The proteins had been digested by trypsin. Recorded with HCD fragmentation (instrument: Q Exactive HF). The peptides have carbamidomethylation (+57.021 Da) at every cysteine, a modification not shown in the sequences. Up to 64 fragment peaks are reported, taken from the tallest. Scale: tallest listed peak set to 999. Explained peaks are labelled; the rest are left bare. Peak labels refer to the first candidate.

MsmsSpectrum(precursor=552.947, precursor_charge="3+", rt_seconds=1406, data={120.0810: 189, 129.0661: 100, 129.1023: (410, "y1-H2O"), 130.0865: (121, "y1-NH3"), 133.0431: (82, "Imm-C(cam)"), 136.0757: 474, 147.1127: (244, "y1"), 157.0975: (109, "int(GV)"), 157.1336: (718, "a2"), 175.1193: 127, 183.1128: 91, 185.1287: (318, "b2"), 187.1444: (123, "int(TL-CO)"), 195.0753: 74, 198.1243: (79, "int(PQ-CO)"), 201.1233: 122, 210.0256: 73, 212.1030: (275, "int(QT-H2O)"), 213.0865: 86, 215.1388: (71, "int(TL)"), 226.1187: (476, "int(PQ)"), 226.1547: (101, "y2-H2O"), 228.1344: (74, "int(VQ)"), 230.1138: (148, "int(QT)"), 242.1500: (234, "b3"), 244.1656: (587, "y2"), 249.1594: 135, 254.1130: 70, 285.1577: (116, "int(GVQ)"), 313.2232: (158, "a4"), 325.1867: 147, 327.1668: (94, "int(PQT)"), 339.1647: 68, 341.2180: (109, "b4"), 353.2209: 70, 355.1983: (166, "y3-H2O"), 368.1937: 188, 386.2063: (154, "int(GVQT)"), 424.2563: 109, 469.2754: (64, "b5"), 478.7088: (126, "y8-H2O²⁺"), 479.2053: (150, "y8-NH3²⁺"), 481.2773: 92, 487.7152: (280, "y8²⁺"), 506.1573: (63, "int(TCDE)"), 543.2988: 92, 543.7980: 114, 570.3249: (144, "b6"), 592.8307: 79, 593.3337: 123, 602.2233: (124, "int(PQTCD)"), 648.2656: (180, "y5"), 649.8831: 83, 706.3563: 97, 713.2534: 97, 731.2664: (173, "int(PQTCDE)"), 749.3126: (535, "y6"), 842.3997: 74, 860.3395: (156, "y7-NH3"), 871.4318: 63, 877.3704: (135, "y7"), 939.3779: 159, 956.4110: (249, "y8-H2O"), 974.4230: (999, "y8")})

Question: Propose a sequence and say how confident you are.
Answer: ALGVQTLPQTCDEPK
How sure: 0.99

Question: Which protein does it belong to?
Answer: Alpha-2-macroglobulin (A2M, P01023), residues 1342 to 1356.